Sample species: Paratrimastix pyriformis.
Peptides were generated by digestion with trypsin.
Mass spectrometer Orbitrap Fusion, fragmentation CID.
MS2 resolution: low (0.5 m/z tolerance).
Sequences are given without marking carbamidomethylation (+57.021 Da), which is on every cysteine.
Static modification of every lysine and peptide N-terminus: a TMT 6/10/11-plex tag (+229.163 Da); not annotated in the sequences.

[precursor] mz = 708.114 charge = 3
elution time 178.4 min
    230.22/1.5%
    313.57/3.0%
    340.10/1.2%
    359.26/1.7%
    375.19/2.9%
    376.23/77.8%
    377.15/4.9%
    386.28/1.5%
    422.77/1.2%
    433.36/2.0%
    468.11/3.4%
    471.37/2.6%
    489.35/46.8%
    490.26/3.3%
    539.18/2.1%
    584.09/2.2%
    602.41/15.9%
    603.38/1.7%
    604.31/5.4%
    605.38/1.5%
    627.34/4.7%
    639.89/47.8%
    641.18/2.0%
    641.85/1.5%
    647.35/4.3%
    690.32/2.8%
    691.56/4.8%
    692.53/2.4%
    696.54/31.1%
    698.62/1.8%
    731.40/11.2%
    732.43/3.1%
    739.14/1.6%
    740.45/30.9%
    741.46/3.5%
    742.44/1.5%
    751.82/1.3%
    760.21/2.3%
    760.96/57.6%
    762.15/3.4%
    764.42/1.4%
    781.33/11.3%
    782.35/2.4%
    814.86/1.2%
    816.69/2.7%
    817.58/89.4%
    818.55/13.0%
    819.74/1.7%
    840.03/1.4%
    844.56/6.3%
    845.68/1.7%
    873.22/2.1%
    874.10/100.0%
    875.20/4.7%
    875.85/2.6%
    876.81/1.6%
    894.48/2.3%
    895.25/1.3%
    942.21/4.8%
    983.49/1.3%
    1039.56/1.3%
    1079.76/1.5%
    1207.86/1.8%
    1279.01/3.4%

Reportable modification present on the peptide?
No, there is none to report.

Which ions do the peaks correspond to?
376.23 → y1 +K
489.35 → y2 +L
602.41 → y3 +L
731.40 → y4 +E
844.56 → y5 +I
627.34 → b4
740.45 → b5 +I
604.31 → b9++
639.89 → b10++ +A
696.54 → b11++ +I
760.96 → b12++ +E
817.58 → b13++ +L
874.10 → b14++ +L
471.37 → y2-H2O
377.15 → y1 isotope
490.26 → y2 isotope
603.38 → y3 isotope
732.43 → y4 isotope
741.46 → b5 isotope
845.68 → y5 isotope

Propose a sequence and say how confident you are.
LANVIPLEQAIELLK, very strong

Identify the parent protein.
pyruvate dehydrogenase (NADP(+)) (B0F472), residues 568 to 582; the same sequence is also encoded elsewhere (other genes: 1).

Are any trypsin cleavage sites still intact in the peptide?
No missed sites.

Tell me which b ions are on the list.
b4, b5, b9, b10, b11, b12, b13 and b14.

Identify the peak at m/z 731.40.
The peak at m/z 731.40 comes from y4, that is, the last 4 residues (ELLK), charge 1+.